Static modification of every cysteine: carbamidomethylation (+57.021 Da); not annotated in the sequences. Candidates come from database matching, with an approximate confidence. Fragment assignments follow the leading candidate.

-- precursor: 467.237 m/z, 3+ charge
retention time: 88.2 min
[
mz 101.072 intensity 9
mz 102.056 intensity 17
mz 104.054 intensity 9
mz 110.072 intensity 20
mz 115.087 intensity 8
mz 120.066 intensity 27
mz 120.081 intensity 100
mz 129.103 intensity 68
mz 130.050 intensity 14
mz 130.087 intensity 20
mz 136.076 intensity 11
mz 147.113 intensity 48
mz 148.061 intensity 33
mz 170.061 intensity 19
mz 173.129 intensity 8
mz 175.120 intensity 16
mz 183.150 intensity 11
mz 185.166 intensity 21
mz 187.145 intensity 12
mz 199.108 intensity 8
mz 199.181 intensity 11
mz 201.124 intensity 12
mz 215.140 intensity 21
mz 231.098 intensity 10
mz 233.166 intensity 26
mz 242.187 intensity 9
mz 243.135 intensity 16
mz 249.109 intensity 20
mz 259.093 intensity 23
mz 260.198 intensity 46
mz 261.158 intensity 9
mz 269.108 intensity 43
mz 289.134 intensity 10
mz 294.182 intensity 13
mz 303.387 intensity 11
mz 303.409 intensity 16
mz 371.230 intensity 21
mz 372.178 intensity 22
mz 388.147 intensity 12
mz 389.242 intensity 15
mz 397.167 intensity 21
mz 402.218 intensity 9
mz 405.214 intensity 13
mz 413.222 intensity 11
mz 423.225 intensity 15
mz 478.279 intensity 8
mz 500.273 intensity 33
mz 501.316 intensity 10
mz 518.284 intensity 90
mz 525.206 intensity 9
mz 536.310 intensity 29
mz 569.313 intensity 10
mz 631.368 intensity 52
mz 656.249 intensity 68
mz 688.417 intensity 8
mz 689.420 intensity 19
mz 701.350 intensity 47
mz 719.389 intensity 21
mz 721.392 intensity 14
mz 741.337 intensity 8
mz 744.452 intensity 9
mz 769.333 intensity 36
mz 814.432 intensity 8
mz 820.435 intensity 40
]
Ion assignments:
ion	m/z
y1	147.113
y2	260.198
y3	389.242
y4	518.284
y5	631.368
y6	744.452
b2	269.108
b3	397.167
b6	656.249
b7	769.333
y1-H2O	129.103
y1-NH3	130.087
y2-H2O	242.187
y3-H2O	371.230
y4-H2O	500.273
a7	741.337
int IEE	372.178
int QSGD	388.147
immonium Q	101.072
immonium E	102.056
immonium M	104.054
immonium H	110.072
ID: MHQSGDLIEELK
Certainty: firm
Alternative assignments: none
Intensity explained: 47% | Bond coverage: 8 of 11 | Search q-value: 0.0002 | Protein match: Glutaredoxin-related protein 5, mitochondrial (Grx5, Q8SXQ5) | Taxon: Drosophila melanogaster | Precursor neutral mass: 1398.689 Da | Cleavage: one end was not made by the enzyme

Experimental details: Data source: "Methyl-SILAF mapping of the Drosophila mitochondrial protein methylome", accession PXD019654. The analysed material came from Drosophila melanogaster. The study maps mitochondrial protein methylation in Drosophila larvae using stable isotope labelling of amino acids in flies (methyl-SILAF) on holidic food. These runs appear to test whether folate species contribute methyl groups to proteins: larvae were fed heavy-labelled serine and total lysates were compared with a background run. Proteins were digested with trypsin. Fragmentation was done with HCD.